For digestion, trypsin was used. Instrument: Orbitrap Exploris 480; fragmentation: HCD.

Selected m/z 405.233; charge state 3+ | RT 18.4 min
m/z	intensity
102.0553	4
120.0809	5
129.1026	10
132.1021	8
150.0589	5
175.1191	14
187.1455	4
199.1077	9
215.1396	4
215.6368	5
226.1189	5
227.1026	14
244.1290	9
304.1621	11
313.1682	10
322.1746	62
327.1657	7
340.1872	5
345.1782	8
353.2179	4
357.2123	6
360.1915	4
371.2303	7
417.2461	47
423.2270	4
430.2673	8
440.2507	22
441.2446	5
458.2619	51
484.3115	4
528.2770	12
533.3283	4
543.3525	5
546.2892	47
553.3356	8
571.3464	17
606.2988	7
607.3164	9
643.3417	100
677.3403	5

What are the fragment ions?
immonium E = 102.0553, y1+ = 175.1191, int. TI-CO = 187.1455, int. TI = 215.1396, b2-H2O+ = 226.1189, b2-NH3+ = 227.1026, b2+ = 244.1290, y2+ = 304.1621, y5-H2O++ = 313.1682, y5++ = 322.1746, b3-H2O+ = 327.1657, int. LPE = 340.1872, b3+ = 345.1782, y3+ = 417.2461, a4+ = 430.2673, b4-H2O+ = 440.2507, b4+ = 458.2619, y4-H2O+ = 528.2770, a5+ = 543.3525, y4+ = 546.2892, b5-H2O+ = 553.3356, b5+ = 571.3464, y5+ = 643.3417

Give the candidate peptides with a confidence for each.
DKTILPEIER - 99%

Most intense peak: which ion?
The peak at m/z 643.3417 is y5+: the last 5 residues (PEIER), charge 1+.

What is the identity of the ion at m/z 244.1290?
The m/z 244.1290 peak is b2+, meaning the first 2 residues (DK), charge 1+.